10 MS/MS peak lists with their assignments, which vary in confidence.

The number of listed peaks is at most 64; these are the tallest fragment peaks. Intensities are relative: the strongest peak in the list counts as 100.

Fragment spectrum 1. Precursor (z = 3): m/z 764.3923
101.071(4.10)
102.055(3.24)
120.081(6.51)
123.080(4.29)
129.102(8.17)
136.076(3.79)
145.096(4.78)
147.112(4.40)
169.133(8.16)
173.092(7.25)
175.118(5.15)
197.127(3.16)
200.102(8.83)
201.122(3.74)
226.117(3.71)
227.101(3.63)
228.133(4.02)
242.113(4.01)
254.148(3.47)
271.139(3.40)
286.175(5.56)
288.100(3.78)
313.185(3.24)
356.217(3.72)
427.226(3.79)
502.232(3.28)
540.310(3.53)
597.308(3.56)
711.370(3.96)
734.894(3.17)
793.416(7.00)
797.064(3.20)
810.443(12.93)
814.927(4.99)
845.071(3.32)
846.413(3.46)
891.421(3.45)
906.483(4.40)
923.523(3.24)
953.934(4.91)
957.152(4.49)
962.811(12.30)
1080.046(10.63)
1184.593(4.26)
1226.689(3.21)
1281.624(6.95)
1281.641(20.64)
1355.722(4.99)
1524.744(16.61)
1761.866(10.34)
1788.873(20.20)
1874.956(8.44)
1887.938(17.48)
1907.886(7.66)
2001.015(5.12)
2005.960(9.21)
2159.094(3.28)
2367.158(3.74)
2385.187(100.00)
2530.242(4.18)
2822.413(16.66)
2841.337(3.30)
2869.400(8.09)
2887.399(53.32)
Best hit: no reliable match
Neutral mass: 2290.155 Da

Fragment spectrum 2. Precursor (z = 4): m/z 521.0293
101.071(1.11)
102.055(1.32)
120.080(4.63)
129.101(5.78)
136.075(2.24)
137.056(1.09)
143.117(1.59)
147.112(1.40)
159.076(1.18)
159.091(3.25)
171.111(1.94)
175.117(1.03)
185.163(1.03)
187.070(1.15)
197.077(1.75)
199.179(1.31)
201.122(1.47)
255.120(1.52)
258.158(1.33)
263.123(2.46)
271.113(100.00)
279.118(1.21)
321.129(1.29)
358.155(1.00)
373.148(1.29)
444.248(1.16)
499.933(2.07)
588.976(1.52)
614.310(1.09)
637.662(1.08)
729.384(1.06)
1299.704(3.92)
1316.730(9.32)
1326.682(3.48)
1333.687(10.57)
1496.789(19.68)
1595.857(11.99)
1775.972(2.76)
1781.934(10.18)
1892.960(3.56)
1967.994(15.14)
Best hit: unassigned
Neutral mass: 2080.088 Da

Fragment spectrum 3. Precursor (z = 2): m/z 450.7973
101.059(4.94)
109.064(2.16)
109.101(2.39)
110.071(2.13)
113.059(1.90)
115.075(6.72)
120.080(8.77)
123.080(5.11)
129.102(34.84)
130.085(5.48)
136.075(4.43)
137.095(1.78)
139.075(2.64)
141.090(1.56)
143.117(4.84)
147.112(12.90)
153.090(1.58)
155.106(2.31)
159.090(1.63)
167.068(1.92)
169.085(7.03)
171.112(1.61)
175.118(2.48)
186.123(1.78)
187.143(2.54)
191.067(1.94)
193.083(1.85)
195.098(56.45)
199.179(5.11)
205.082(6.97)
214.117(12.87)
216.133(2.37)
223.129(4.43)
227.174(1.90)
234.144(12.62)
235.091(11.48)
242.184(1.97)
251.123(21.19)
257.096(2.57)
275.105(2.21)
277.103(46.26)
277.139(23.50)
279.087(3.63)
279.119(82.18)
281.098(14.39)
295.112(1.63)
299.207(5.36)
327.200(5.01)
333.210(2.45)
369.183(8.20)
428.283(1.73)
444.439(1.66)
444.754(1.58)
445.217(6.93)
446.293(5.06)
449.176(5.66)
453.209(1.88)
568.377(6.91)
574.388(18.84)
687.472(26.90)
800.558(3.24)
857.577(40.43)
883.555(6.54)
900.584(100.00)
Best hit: [+43.0058]-GLIKLVSK
How sure: 0.85
Molecular formula: C41H77N11O11; Calculated mass: 899.5804 Da; Precursor mass error: -0.4 ppm; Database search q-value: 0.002; Protein: Small ribosomal subunit protein eS25 (RPS25, P62851); Neutral mass: 899.580 Da
Fragment annotation:
101.059(4.94) (none)
109.064(2.16) (none)
109.101(2.39) (none)
110.071(2.13) (none)
113.059(1.90) (none)
115.075(6.72) (none)
120.080(8.77) (none)
123.080(5.11) (none)
129.102(34.84) (y(1)-H2O)
130.085(5.48) (y(1)-NH3)
136.075(4.43) (none)
137.095(1.78) (none)
139.075(2.64) (none)
141.090(1.56) (none)
143.117(4.84) (none)
147.112(12.90) (y(1))
153.090(1.58) (none)
155.106(2.31) (none)
159.090(1.63) (none)
167.068(1.92) (none)
169.085(7.03) (none)
171.112(1.61) (none)
175.118(2.48) (none)
186.123(1.78) (a(2))
187.143(2.54) (none)
191.067(1.94) (none)
193.083(1.85) (none)
195.098(56.45) (none)
199.179(5.11) (none)
205.082(6.97) (none)
214.117(12.87) (b(2))
216.133(2.37) (y(2)-H2O)
223.129(4.43) (none)
227.174(1.90) (none)
234.144(12.62) (y(2))
235.091(11.48) (none)
242.184(1.97) (none)
251.123(21.19) (none)
257.096(2.57) (none)
275.105(2.21) (none)
277.103(46.26) (none)
277.139(23.50) (none)
279.087(3.63) (none)
279.119(82.18) (none)
281.098(14.39) (none)
295.112(1.63) (none)
299.207(5.36) (a(3))
327.200(5.01) (b(3))
333.210(2.45) (y(3))
369.183(8.20) (none)
428.283(1.73) (y(4)-H2O)
444.439(1.66) (none)
444.754(1.58) (none)
445.217(6.93) (none)
446.293(5.06) (y(4))
449.176(5.66) (none)
453.209(1.88) (none)
568.377(6.91) (b(5))
574.388(18.84) (y(5))
687.472(26.90) (y(6))
800.558(3.24) (y(7))
857.577(40.43) (none)
883.555(6.54) (none)
900.584(100.00) (parent)

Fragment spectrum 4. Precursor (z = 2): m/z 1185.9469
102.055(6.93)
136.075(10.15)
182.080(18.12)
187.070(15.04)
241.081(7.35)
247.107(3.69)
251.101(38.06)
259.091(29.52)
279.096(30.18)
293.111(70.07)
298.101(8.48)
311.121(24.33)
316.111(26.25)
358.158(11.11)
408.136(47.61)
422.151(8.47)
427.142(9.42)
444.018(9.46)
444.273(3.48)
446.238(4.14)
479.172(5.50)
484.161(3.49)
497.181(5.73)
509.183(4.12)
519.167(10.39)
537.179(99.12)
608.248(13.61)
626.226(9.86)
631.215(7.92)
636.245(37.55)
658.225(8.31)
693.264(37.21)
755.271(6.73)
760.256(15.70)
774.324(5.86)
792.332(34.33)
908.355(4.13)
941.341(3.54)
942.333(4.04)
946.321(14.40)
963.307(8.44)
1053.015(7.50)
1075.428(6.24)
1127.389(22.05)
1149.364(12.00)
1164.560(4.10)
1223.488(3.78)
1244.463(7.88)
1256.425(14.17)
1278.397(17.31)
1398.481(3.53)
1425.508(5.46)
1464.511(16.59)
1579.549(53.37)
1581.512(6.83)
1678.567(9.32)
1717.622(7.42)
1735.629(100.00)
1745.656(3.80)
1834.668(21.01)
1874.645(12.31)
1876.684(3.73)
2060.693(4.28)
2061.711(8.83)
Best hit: DYEEVGVDSVEGEGEEEGEEY, carrying a sodium ion in place of a proton (+21.982 Da) at an undetermined site
How sure: 0.90
Neutral mass: 2369.879 Da
Fragment annotation:
102.055(6.93) (E immonium)
136.075(10.15) (Y immonium)
182.080(18.12) (y(1))
187.070(15.04) (int. GE)
241.081(7.35) (int. EE-H2O)
247.107(3.69) (none)
251.101(38.06) (a(2))
259.091(29.52) (int. EE)
279.096(30.18) (b(2))
293.111(70.07) (y(2)-H2O)
298.101(8.48) (int. EGE-H2O)
311.121(24.33) (y(2))
316.111(26.25) (int. EGE)
358.158(11.11) (int. EEV)
408.136(47.61) (b(3))
422.151(8.47) (y(3)-H2O)
427.142(9.42) (none)
444.018(9.46) (none)
444.273(3.48) (none)
446.238(4.14) (none)
479.172(5.50) (y(4)-H2O)
484.161(3.49) (none)
497.181(5.73) (y(4))
509.183(4.12) (a(4))
519.167(10.39) (b(4)-H2O)
537.179(99.12) (b(4))
608.248(13.61) (a(5))
626.226(9.86) (y(5))
631.215(7.92) (none)
636.245(37.55) (b(5))
658.225(8.31) (none)
693.264(37.21) (b(6))
755.271(6.73) (y(6))
760.256(15.70) (none)
774.324(5.86) (b(7)-H2O)
792.332(34.33) (b(7))
908.355(4.13) (none)
941.341(3.54) (y(8))
942.333(4.04) (none)
946.321(14.40) (none)
963.307(8.44) (none)
1053.015(7.50) (none)
1075.428(6.24) (none)
1127.389(22.05) (y(10))
1149.364(12.00) (none)
1164.560(4.10) (none)
1223.488(3.78) (none)
1244.463(7.88) (b(11))
1256.425(14.17) (none)
1278.397(17.31) (y(11))
1398.481(3.53) (none)
1425.508(5.46) (none)
1464.511(16.59) (y(13))
1579.549(53.37) (y(14))
1581.512(6.83) (none)
1678.567(9.32) (none)
1717.622(7.42) (y(16)-H2O)
1735.629(100.00) (y(16))
1745.656(3.80) (b(16))
1834.668(21.01) (y(17))
1874.645(12.31) (none)
1876.684(3.73) (none)
2060.693(4.28) (none)
2061.711(8.83) (none)

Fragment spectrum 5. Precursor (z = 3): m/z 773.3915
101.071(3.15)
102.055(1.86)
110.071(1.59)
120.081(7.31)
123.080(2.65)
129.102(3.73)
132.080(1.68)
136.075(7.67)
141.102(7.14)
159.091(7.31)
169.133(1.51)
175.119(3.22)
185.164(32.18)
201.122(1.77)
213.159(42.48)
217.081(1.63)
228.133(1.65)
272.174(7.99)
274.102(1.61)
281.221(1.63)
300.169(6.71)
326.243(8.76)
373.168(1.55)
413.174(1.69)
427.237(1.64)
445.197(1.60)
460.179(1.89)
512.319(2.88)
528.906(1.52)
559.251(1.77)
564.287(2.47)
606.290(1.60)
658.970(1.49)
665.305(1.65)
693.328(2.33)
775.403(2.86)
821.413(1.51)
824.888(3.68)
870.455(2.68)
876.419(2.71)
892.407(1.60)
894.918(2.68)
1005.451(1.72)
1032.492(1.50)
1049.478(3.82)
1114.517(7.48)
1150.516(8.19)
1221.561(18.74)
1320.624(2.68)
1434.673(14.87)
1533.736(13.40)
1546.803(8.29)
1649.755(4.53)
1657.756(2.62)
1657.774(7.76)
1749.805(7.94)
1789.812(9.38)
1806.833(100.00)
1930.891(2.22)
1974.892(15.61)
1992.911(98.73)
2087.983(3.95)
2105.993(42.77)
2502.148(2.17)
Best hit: LVIWGTDVNVATC[+57.0215]K[+68.0262]ENFQR
How sure: 0.60
Neutral mass: 2317.153 Da
Fragment annotation:
101.071(3.15) (Q immonium)
102.055(1.86) (E immonium)
110.071(1.59) (none)
120.081(7.31) (F immonium)
123.080(2.65) (none)
129.102(3.73) (none)
132.080(1.68) (none)
136.075(7.67) (none)
141.102(7.14) (none)
159.091(7.31) (W immonium)
169.133(1.51) (none)
175.119(3.22) (y(1))
185.164(32.18) (a(2))
201.122(1.77) (none)
213.159(42.48) (b(2))
217.081(1.63) (int. TD)
228.133(1.65) (none)
272.174(7.99) (int. IW-CO)
274.102(1.61) (int. GTD)
281.221(1.63) (none)
300.169(6.71) (int. IW)
326.243(8.76) (b(3))
373.168(1.55) (int. GTDV)
413.174(1.69) (none)
427.237(1.64) (none)
445.197(1.60) (none)
460.179(1.89) (int. WGTD)
512.319(2.88) (b(4))
528.906(1.52) (none)
559.251(1.77) (none)
564.287(2.47) (y(4))
606.290(1.60) (none)
658.970(1.49) (none)
665.305(1.65) (none)
693.328(2.33) (y(5))
775.403(2.86) (none)
821.413(1.51) (none)
824.888(3.68) (y(13) 2+)
870.455(2.68) (none)
876.419(2.71) (none)
892.407(1.60) (none)
894.918(2.68) (y(15)-H2O 2+)
1005.451(1.72) (none)
1032.492(1.50) (none)
1049.478(3.82) (y(7))
1114.517(7.48) (none)
1150.516(8.19) (y(8))
1221.561(18.74) (y(9))
1320.624(2.68) (y(10))
1434.673(14.87) (y(11))
1533.736(13.40) (y(12))
1546.803(8.29) (none)
1649.755(4.53) (none)
1657.756(2.62) (none)
1657.774(7.76) (none)
1749.805(7.94) (y(14))
1789.812(9.38) (y(15)-NH3)
1806.833(100.00) (y(15))
1930.891(2.22) (none)
1974.892(15.61) (y(16)-H2O)
1992.911(98.73) (y(16))
2087.983(3.95) (y(17)-H2O)
2105.993(42.77) (y(17))
2502.148(2.17) (none)

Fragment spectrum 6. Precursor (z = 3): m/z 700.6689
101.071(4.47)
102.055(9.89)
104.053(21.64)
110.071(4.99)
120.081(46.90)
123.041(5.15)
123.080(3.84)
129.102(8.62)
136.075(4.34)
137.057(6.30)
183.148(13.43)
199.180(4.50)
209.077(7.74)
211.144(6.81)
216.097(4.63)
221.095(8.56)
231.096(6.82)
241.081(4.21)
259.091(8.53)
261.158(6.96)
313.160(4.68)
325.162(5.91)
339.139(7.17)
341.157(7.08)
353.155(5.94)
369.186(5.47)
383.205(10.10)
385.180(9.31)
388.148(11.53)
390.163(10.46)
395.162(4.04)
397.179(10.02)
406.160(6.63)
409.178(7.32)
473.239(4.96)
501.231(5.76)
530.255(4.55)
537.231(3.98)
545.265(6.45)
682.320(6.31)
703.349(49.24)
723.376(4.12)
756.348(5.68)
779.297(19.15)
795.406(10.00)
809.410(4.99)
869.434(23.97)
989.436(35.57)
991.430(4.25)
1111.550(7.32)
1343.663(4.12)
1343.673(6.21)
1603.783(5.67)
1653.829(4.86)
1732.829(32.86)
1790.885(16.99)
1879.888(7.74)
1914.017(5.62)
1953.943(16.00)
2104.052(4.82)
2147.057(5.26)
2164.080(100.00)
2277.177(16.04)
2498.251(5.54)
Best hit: TNGKEPELLEPIPYEFMA and a sodium ion in place of a proton (+21.982 Da), position not fixed by the fragments
How sure: 0.40
Neutral mass: 2098.985 Da
Fragment annotation:
101.071(4.47) (none)
102.055(9.89) (E immonium)
104.053(21.64) (M immonium)
110.071(4.99) (none)
120.081(46.90) (F immonium)
123.041(5.15) (none)
123.080(3.84) (none)
129.102(8.62) (none)
136.075(4.34) (Y immonium)
137.057(6.30) (none)
183.148(13.43) (none)
199.180(4.50) (none)
209.077(7.74) (none)
211.144(6.81) (none)
216.097(4.63) (b(2))
221.095(8.56) (y(2))
231.096(6.82) (none)
241.081(4.21) (none)
259.091(8.53) (none)
261.158(6.96) (none)
313.160(4.68) (none)
325.162(5.91) (none)
339.139(7.17) (none)
341.157(7.08) (none)
353.155(5.94) (none)
369.186(5.47) (none)
383.205(10.10) (b(4)-H2O)
385.180(9.31) (none)
388.148(11.53) (none)
390.163(10.46) (none)
395.162(4.04) (none)
397.179(10.02) (none)
406.160(6.63) (none)
409.178(7.32) (none)
473.239(4.96) (none)
501.231(5.76) (none)
530.255(4.55) (b(5))
537.231(3.98) (none)
545.265(6.45) (none)
682.320(6.31) (none)
703.349(49.24) (none)
723.376(4.12) (none)
756.348(5.68) (b(7))
779.297(19.15) (y(6))
795.406(10.00) (none)
809.410(4.99) (none)
869.434(23.97) (b(8))
989.436(35.57) (y(8))
991.430(4.25) (none)
1111.550(7.32) (b(10))
1343.663(4.12) (none)
1343.673(6.21) (none)
1603.783(5.67) (none)
1653.829(4.86) (none)
1732.829(32.86) (b(15))
1790.885(16.99) (none)
1879.888(7.74) (b(16))
1914.017(5.62) (none)
1953.943(16.00) (none)
2104.052(4.82) (none)
2147.057(5.26) (none)
2164.080(100.00) (none)
2277.177(16.04) (none)
2498.251(5.54) (none)

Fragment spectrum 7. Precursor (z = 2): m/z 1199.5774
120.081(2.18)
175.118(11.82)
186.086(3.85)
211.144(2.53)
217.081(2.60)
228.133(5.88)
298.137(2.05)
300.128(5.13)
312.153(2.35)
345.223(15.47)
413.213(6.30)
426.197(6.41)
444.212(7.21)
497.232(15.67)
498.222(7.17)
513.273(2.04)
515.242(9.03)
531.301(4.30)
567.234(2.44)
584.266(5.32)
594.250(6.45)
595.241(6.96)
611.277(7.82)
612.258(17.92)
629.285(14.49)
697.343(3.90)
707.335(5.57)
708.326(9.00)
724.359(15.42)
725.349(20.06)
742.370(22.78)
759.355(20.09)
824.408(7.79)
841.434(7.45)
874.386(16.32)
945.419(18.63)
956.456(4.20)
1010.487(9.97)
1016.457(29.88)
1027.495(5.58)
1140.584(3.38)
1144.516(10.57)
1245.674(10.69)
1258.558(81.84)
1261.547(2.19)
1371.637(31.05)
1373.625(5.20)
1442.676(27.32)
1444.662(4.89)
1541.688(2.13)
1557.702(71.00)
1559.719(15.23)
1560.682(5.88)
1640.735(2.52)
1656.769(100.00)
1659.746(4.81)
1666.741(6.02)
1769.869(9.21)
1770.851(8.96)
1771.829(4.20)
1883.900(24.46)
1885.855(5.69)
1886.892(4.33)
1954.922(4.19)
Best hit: no reliable match
Neutral mass: 2397.140 Da

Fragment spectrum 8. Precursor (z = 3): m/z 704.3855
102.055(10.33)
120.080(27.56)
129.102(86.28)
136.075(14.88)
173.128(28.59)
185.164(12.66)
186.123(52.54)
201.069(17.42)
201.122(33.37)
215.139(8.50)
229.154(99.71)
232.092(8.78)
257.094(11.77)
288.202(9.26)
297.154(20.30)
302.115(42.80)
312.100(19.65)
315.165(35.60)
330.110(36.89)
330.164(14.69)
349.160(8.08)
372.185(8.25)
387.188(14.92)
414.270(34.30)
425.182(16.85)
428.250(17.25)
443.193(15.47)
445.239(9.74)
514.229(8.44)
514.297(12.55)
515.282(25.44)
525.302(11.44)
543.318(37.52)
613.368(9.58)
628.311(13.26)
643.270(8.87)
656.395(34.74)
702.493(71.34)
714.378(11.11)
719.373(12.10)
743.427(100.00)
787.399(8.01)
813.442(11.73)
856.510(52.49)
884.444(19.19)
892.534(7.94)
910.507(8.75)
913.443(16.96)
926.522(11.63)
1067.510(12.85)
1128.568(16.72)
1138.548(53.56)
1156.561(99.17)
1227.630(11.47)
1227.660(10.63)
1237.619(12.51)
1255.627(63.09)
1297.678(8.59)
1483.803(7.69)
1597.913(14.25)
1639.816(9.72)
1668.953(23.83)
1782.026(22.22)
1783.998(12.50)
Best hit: no reliable match
Neutral mass: 2110.135 Da

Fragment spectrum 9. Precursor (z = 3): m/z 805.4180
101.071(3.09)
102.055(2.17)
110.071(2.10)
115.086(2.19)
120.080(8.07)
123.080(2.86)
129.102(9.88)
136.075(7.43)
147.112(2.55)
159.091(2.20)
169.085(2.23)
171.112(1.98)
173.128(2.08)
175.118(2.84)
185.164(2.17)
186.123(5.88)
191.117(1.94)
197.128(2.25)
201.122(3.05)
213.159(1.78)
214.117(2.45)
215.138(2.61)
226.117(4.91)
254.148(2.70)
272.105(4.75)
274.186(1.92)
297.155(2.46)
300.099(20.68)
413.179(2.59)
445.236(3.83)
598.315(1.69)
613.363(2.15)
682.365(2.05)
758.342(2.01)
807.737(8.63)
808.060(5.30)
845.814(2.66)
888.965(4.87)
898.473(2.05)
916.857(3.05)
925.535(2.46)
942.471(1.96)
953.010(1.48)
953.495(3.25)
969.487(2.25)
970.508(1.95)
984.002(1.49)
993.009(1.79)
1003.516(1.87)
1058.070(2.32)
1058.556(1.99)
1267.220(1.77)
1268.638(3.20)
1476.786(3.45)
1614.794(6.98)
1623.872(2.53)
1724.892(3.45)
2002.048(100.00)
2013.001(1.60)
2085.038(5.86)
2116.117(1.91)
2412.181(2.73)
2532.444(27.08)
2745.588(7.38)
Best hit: TNKDIPWASFPLRPTQSDSPR isolated at M+1
How sure: 0.30
Alternative assignments: KQNANLQTAIAEAEQRGEMALK, 0.20
Neutral mass: 2413.232 Da (M+1 peak)
Fragment annotation, taking the likeliest candidate:
101.071(3.09) (Q immonium)
102.055(2.17) (none)
110.071(2.10) (none)
115.086(2.19) (none)
120.080(8.07) (F immonium)
123.080(2.86) (none)
129.102(9.88) (none)
136.075(7.43) (none)
147.112(2.55) (none)
159.091(2.20) (W immonium)
169.085(2.23) (none)
171.112(1.98) (none)
173.128(2.08) (none)
175.118(2.84) (y(1))
185.164(2.17) (none)
186.123(5.88) (none)
191.117(1.94) (none)
197.128(2.25) (none)
201.122(3.05) (none)
213.159(1.78) (none)
214.117(2.45) (none)
215.138(2.61) (none)
226.117(4.91) (none)
254.148(2.70) (none)
272.105(4.75) (none)
274.186(1.92) (none)
297.155(2.46) (none)
300.099(20.68) (none)
413.179(2.59) (none)
445.236(3.83) (none)
598.315(1.69) (none)
613.363(2.15) (none)
682.365(2.05) (none)
758.342(2.01) (none)
807.737(8.63) (none)
808.060(5.30) (none)
845.814(2.66) (none)
888.965(4.87) (none)
898.473(2.05) (none)
916.857(3.05) (none)
925.535(2.46) (none)
942.471(1.96) (none)
953.010(1.48) (none)
953.495(3.25) (none)
969.487(2.25) (y(17)-NH3 2+)
970.508(1.95) (b(17) 2+)
984.002(1.49) (none)
993.009(1.79) (none)
1003.516(1.87) (none)
1058.070(2.32) (none)
1058.556(1.99) (none)
1267.220(1.77) (none)
1268.638(3.20) (none)
1476.786(3.45) (none)
1614.794(6.98) (none)
1623.872(2.53) (b(14))
1724.892(3.45) (b(15))
2002.048(100.00) (none)
2013.001(1.60) (none)
2085.038(5.86) (none)
2116.117(1.91) (none)
2412.181(2.73) (none)
2532.444(27.08) (none)
2745.588(7.38) (none)

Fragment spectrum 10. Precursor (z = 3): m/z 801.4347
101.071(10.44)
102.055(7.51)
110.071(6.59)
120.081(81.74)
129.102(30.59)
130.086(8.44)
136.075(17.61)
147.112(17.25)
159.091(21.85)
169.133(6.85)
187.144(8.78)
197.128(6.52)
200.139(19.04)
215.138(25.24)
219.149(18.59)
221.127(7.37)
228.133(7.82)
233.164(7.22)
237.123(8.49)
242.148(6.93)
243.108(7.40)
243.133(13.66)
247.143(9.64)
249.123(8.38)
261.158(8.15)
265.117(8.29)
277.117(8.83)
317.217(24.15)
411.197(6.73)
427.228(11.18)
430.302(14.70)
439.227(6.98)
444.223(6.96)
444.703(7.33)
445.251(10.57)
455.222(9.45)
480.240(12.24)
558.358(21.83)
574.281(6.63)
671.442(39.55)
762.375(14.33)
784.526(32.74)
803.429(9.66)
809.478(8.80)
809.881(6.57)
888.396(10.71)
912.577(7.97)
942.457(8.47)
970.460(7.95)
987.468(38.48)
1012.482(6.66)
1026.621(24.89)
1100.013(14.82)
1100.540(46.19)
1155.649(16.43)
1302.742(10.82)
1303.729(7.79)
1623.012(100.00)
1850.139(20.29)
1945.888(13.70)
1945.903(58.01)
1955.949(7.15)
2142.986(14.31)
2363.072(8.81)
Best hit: FVC[+57.0215]K[+68.0262]NNGVLFENQLLQIGLK
How sure: 0.60
Neutral mass: 2401.282 Da
Fragment annotation:
101.071(10.44) (Q immonium)
102.055(7.51) (E immonium)
110.071(6.59) (none)
120.081(81.74) (F immonium)
129.102(30.59) (y(1)-H2O)
130.086(8.44) (y(1)-NH3)
136.075(17.61) (none)
147.112(17.25) (y(1))
159.091(21.85) (none)
169.133(6.85) (none)
187.144(8.78) (none)
197.128(6.52) (none)
200.139(19.04) (none)
215.138(25.24) (none)
219.149(18.59) (a(2))
221.127(7.37) (none)
228.133(7.82) (none)
233.164(7.22) (int. LF-CO)
237.123(8.49) (none)
242.148(6.93) (int. QL)
243.108(7.40) (int. NQ)
243.133(13.66) (none)
247.143(9.64) (b(2))
249.123(8.38) (int. FE-CO)
261.158(8.15) (int. LF)
265.117(8.29) (none)
277.117(8.83) (int. FE)
317.217(24.15) (y(3))
411.197(6.73) (none)
427.228(11.18) (none)
430.302(14.70) (y(4))
439.227(6.98) (none)
444.223(6.96) (none)
444.703(7.33) (b(7) 2+)
445.251(10.57) (none)
455.222(9.45) (none)
480.240(12.24) (none)
558.358(21.83) (y(5))
574.281(6.63) (none)
671.442(39.55) (y(6))
762.375(14.33) (none)
784.526(32.74) (y(7))
803.429(9.66) (none)
809.478(8.80) (none)
809.881(6.57) (b(13) 2+)
888.396(10.71) (b(7))
912.577(7.97) (y(8))
942.457(8.47) (none)
970.460(7.95) (none)
987.468(38.48) (b(8))
1012.482(6.66) (none)
1026.621(24.89) (y(9))
1100.013(14.82) (none)
1100.540(46.19) (none)
1155.649(16.43) (none)
1302.742(10.82) (y(11))
1303.729(7.79) (none)
1623.012(100.00) (none)
1850.139(20.29) (none)
1945.888(13.70) (none)
1945.903(58.01) (none)
1955.949(7.15) (b(16)-NH3)
2142.986(14.31) (none)
2363.072(8.81) (none)

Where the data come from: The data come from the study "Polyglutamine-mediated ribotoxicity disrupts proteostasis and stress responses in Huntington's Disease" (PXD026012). Species listed for the study: Homo sapiens and Mus musculus. Peptides were generated by digestion with trypsin. Peaks come from MaxQuant's processed lists, in which most multiply charged fragments are given as 1+.